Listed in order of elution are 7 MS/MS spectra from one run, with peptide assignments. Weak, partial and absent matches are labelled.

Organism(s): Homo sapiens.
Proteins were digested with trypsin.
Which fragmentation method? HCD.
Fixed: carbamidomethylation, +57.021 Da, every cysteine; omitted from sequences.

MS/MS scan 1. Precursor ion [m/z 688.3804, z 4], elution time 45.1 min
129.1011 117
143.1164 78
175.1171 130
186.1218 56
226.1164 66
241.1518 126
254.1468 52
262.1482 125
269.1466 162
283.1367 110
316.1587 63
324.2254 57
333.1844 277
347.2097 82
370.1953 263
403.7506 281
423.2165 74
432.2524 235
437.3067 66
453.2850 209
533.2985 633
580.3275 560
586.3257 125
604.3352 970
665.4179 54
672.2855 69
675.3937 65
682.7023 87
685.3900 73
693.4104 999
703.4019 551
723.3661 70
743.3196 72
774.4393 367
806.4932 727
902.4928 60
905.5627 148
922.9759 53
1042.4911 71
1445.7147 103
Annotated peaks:
- y1, 175.1171
- y2, 262.1482
- y3, 333.1844
- y4, 432.2524
- y5, 533.2985
- y6, 604.3352
- y7, 703.4019
- y8, 774.4393
- y9, 902.4928
- y15, 1445.7147
- y15++, 723.3661
- y3-NH3, 316.1587
- y6-H2O, 586.3257
- y7-H2O, 685.3900
- int(GK), 186.1218
- int(PQ), 226.1164
- int(PQG), 283.1367
- int(PLL), 324.2254
- int(PLLL), 437.3067
Call: [+42.0106]-VETPLLLVVNGKPQGSSSQAVATVASR
How sure: very likely
Precursor error: -1.8 ppm
Explained intensity: 49%
Source protein: Tetratricopeptide repeat protein 5 (TTC5, Q8N0Z6)

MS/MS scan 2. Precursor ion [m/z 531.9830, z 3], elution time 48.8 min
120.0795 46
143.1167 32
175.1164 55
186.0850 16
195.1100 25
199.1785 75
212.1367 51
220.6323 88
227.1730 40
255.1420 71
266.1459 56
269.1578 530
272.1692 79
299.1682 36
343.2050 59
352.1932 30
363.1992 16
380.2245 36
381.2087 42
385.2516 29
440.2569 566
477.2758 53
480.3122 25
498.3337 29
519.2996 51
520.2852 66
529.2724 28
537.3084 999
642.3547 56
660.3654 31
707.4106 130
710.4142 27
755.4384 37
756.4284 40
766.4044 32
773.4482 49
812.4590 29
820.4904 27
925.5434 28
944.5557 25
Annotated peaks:
- y1, 175.1164
- y2, 272.1692
- y3, 343.2050
- y4, 440.2569
- y4++, 220.6323
- y5, 537.3084
- y5++, 269.1578
- y7, 707.4106
- y8, 820.4904
- b2, 227.1730
- b6, 660.3654
- b7, 773.4482
- y2-NH3, 255.1420
- y5-NH3, 520.2852
- b6-H2O, 642.3547
- b7-H2O, 755.4384
- b7-NH3, 756.4284
- b9-H2O, 925.5434
- a2, 199.1785
- int(GQ), 186.0850
- int(PP), 195.1100
- int(PPA), 266.1459
- int(LGQ), 299.1682
- int(PPAP), 363.1992
- immonium F, 120.0795
Call: LLGQFTLIGIPPAPR as its M+1 isotope
How sure: very likely
Explained intensity: 86%
Source protein: Stress-70 protein, mitochondrial (HSPA9, P38646)

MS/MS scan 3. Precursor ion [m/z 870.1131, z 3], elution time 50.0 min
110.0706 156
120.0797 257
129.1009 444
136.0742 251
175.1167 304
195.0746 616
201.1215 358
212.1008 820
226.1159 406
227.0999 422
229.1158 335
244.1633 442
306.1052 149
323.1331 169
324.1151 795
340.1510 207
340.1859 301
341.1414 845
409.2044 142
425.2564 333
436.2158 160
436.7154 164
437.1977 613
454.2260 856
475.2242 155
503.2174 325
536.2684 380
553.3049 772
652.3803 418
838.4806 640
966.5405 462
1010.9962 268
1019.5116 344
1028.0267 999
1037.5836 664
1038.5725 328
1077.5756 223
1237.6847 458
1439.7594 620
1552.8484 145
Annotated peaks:
- y1, 175.1167
- y3, 425.2564
- y5, 652.3803
- y7, 838.4806
- y8, 966.5405
- y9, 1037.5836
- y11, 1237.6847
- y13, 1439.7594
- y14, 1552.8484
- y18++, 1028.0267
- y19++, 1077.5756
- b2, 212.1008
- b3, 341.1414
- b4, 454.2260
- b5, 553.3049
- y18-NH3++, 1019.5116
- b2-NH3, 195.0746
- b3-H2O, 323.1331
- b3-NH3, 324.1151
- b4-H2O, 436.2158
- b4-NH3, 437.1977
- b5-NH3, 536.2684
- int(IS), 201.1215
- int(PQ), 226.1159
- int(PE), 227.0999
- int(PEL), 340.1859
- int(PQNY), 503.2174
- immonium H, 110.0706
- immonium Y, 136.0742
Call: NPELVPQNYISDSLAQSVVQHLR as its M+1 isotope
How sure: very likely
Explained intensity: 83%
Source protein: von Willebrand factor A domain-containing protein 8 (VWA8, A3KMH1)

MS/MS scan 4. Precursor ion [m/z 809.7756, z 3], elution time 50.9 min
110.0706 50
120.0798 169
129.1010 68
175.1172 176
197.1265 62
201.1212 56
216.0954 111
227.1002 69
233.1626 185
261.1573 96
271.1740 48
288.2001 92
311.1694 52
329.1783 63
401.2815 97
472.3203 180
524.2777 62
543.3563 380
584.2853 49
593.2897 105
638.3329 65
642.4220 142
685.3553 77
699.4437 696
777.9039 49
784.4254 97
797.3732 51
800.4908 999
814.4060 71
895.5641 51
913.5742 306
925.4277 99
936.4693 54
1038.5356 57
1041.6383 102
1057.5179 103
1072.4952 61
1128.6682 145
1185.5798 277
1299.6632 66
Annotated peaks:
- y1, 175.1172
- y2, 288.2001
- y3, 401.2815
- y4, 472.3203
- y5, 543.3563
- y6, 642.4220
- y7, 699.4437
- y8, 800.4908
- y9, 913.5742
- y10, 1041.6383
- y11, 1128.6682
- b2, 261.1573
- b6, 685.3553
- b7, 784.4254
- b10, 1057.5179
- b11, 1185.5798
- b11++, 593.2897
- y2-NH3, 271.1740
- y9-H2O, 895.5641
- b11-H2O++, 584.2853
- a2, 233.1626
- int(SL), 201.1212
- int(SQ), 216.0954
- int(QLS-H2O), 311.1694
- int(QLS), 329.1783
- immonium H, 110.0706
- immonium F, 120.0798
Call: IFSSLHVSGEQLSQLTGVAAILR as its M+1 isotope
How sure: very likely
Explained intensity: 85%
Source protein: Protein pelota homolog (PELO, Q9BRX2)

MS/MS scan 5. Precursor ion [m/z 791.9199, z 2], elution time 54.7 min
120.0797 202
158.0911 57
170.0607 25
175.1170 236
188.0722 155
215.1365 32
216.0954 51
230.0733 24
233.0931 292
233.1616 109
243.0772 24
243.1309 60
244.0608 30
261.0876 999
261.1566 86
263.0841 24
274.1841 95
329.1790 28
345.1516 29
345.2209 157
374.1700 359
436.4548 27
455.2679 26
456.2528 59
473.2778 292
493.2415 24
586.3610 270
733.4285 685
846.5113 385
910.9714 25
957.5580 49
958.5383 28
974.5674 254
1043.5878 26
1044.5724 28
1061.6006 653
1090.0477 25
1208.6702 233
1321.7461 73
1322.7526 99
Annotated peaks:
- y1, 175.1170
- y2, 274.1841
- y3, 345.2209
- y4, 473.2778
- y5, 586.3610
- y6, 733.4285
- y7, 846.5113
- y8, 974.5674
- y9, 1061.6006
- y10, 1208.6702
- y11, 1321.7461
- b2, 261.0876
- b3, 374.1700
- y1-NH3, 158.0911
- y4-H2O, 455.2679
- y4-NH3, 456.2528
- y9-H2O, 1043.5878
- y9-NH3, 1044.5724
- b2-H2O, 243.0772
- a2, 233.0931
- int(EL-CO), 215.1365
- int(SQ), 216.0954
- int(LF-CO), 233.1616
- int(EL), 243.1309
- int(LF), 261.1566
- int(SQL), 329.1790
- immonium F, 120.0797
- y11 iso1, 1322.7526
Call: MELFSQLFIQAVR as its M+1 isotope
How sure: very likely
Explained intensity: 93%
Source protein: Cancer-related nucleoside-triphosphatase (NTPCR, Q9BSD7)

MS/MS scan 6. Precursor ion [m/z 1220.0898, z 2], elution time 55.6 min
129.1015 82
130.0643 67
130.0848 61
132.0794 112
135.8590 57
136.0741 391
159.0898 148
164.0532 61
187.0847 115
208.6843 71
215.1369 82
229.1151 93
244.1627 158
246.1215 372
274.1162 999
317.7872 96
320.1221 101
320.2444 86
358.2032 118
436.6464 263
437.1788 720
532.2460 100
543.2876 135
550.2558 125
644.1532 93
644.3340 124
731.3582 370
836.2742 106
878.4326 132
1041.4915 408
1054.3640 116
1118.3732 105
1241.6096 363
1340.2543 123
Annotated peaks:
- y2, 244.1627
- y3, 358.2032
- y5, 543.2876
- y6, 644.3340
- y7, 731.3582
- y8, 878.4326
- y9, 1041.4915
- y11, 1241.6096
- b2, 274.1162
- b3, 437.1788
- b4, 550.2558
- y1-H2O, 129.1015
- y1-NH3, 130.0848
- b4-H2O, 532.2460
- a2, 246.1215
- immonium Y, 136.0741
- immonium W, 159.0898
Call: SWYILGN[+0.9840]SYLSLYFSTGQNPK
How sure: likely
Competing matches: SWYILGNSYLSLYFSTGQNPK as its M+1 isotope (long shot)
Source protein: Tetratricopeptide repeat protein 5 (TTC5, Q8N0Z6)

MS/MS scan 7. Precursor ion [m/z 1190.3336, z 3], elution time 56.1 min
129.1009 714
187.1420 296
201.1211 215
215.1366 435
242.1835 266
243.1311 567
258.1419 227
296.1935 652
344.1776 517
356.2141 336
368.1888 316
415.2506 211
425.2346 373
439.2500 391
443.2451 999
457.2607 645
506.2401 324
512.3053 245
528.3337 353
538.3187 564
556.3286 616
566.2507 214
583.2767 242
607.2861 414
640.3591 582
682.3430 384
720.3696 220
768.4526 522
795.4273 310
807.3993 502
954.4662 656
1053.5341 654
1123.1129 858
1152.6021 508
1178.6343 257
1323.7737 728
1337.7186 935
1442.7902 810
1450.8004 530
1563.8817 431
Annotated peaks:
- y4, 506.2401
- y5, 607.2861
- y6, 720.3696
- y7, 807.3993
- y8, 954.4662
- y9, 1053.5341
- y10, 1152.6021
- y12, 1337.7186
- y13, 1450.8004
- y14, 1563.8817
- y22++, 1123.1129
- y28++, 1442.7902
- b2, 201.1211
- b4, 443.2451
- b5, 556.3286
- b12, 1323.7737
- y1-H2O, 129.1009
- y2-H2O, 258.1419
- y23-NH3++, 1178.6343
- b3-H2O, 296.1935
- b4-H2O, 425.2346
- b5-H2O, 538.3187
- a4, 415.2506
- a5, 528.3337
- int(TL-CO), 187.1420
- int(TL), 215.1366
- int(LK), 242.1835
- int(LE), 243.1311
- int(TLE), 344.1776
- int(LEL), 356.2141
- int(PGVN), 368.1888
- int(TLEL), 457.2607
- int(PLSTL), 512.3053
- int(PLSTLQ), 640.3591
Call: VTLELKPLSTLQPGVNSGAVILGKVVFSLTTEEK as its M+1 isotope
How sure: very likely
Explained intensity: 89%
Source protein: Tetratricopeptide repeat protein 5 (TTC5, Q8N0Z6)